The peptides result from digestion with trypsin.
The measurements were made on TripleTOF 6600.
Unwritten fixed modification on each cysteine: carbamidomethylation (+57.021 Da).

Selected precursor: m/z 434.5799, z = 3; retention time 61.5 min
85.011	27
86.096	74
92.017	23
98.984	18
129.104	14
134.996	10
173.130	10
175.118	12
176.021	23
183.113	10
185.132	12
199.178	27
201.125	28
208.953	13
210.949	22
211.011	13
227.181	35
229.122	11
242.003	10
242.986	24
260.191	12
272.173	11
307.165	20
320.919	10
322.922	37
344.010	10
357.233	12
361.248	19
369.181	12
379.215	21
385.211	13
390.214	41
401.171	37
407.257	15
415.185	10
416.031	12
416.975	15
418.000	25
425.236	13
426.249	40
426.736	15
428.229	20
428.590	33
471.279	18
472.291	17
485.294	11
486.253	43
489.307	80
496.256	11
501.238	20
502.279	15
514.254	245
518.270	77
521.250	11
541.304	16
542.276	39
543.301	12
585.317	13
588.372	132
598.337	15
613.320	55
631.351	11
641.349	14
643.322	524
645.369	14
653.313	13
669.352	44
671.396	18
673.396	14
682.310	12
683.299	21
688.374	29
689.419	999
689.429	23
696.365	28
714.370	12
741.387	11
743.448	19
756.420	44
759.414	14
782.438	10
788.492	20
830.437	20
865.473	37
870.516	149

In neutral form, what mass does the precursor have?
The expression (m/z − 1.00728) × 3 evaluates to 1300.718 Da.

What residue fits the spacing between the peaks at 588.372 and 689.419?
Observed difference: 101.047. Matching residue: threonine (T). Residue mass: 101.048.

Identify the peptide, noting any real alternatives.
VEGDIVTVQTLK - secure, 99%

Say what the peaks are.
imm. L/I (86.096), y1-18 (129.104), a2 (201.125), b2 (229.122), y3 (361.248), internal GDIV (385.211), b4 (401.171), internal EGDI (415.185), y4 (489.307), b5 (514.254), y5 (588.372), b6 (613.320), y6 (689.419), b7-18 (696.365), b7 (714.370), y7 (788.492)

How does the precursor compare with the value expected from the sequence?
Taking 434.5819 as the calculated m/z, the error equals -4.6 ppm.

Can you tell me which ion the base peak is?
What appears at m/z 689.419 is y6, namely the last 6 residues (TVQTLK), charge 1+.

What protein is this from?
Large ribosomal subunit protein uL15 (rplO, C3K2V7), residues 85 to 96.